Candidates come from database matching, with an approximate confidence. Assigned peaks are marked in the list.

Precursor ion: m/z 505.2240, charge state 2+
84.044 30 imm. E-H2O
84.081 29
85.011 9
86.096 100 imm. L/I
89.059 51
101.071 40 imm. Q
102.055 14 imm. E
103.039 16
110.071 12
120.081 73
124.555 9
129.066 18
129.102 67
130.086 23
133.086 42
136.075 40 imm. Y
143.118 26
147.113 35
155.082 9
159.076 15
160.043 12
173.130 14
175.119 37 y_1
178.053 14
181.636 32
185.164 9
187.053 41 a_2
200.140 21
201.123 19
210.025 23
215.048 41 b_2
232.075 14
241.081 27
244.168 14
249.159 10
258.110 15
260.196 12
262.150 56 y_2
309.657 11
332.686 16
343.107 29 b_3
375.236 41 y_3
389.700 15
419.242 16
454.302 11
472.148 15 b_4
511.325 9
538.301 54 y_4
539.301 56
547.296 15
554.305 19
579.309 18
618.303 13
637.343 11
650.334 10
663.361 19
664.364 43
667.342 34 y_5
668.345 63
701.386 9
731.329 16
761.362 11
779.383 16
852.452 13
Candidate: C(pyrocam)AQEYLSR (0.75)
Neutral mass: 1008.433 Da

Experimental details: The biological source of the sample is Mus musculus. Proteolytic enzyme: trypsin. Mass spectrometer: Orbitrap Eclipse. Fragmentation method: HCD.